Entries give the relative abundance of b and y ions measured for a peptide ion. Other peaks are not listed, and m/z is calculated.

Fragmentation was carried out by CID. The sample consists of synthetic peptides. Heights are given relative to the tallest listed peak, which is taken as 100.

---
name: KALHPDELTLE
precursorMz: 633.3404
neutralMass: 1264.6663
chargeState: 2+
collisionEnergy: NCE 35
peaks:
  200.139: 1  # b2
  261.145: 12  # y2
  274.171: 1  # b5²⁺
  313.223: 2  # b3
  362.192: 1  # y3
  396.206: 1  # b7²⁺
  450.282: 29  # b4
  452.748: 7  # b8²⁺
  475.276: 3  # y4
  477.232: 2  # y8²⁺
  503.272: 29  # b9²⁺
  533.774: 3  # y9²⁺
  547.335: 3  # b5
  559.814: 100  # b10²⁺
  569.293: 8  # y10²⁺
  604.319: 3  # y5
  662.362: 5  # b6
  719.346: 3  # y6
  791.405: 5  # b7
  816.399: 26  # y7
  904.489: 12  # b8
  953.457: 6  # y8
  1005.536: 42  # b9
  1066.542: 1  # y9
  1118.620: 15  # b10
  1137.579: 15  # y10

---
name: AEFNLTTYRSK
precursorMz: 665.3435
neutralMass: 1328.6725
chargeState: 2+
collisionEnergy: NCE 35
peaks:
  201.087: 3  # b2
  234.145: 4  # y2
  348.155: 3  # b3
  378.206: 1  # y6²⁺
  390.246: 8  # y3
  434.748: 3  # y7²⁺
  462.198: 7  # b4
  491.769: 9  # y8²⁺
  553.309: 16  # y4
  565.304: 100  # y9²⁺
  575.282: 15  # b5
  592.291: 1  # b10²⁺
  629.825: 9  # y10²⁺
  654.357: 32  # y5
  676.330: 2  # b6
  755.405: 88  # y6
  777.378: 1  # b7
  868.489: 24  # y7
  940.441: 1  # b8
  982.532: 21  # y8
  1096.542: 11  # b9
  1129.600: 10  # y9
  1183.574: 6  # b10

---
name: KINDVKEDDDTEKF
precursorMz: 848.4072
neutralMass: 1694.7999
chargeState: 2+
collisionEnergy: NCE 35
peaks:
  242.186: 1  # b2
  294.181: 8  # y2
  356.229: 3  # b3
  414.235: 1  # b7²⁺
  423.224: 2  # y3
  435.180: 1  # y7²⁺
  471.256: 22  # b4
  499.701: 1  # y8²⁺
  524.271: 14  # y4
  529.262: 1  # b9²⁺
  563.749: 1  # y9²⁺
  570.325: 18  # b5
  586.775: 3  # b10²⁺
  613.283: 3  # y10²⁺
  637.299: 1  # b11²⁺
  639.298: 19  # y5
  670.796: 2  # y11²⁺
  698.420: 10  # b6
  701.820: 22  # b12²⁺
  727.818: 15  # y12²⁺
  754.325: 19  # y6
  765.868: 100  # b13²⁺
  784.360: 23  # y13²⁺
  827.462: 6  # b7
  869.352: 9  # y7
  942.489: 24  # b8
  998.395: 16  # y8
  1057.516: 26  # b9
  1126.490: 28  # y9
  1172.543: 31  # b10
  1225.558: 29  # y10
  1273.591: 11  # b11
  1340.585: 5  # y11
  1402.633: 35  # b12
  1454.628: 8  # y12
  1567.712: 2  # y13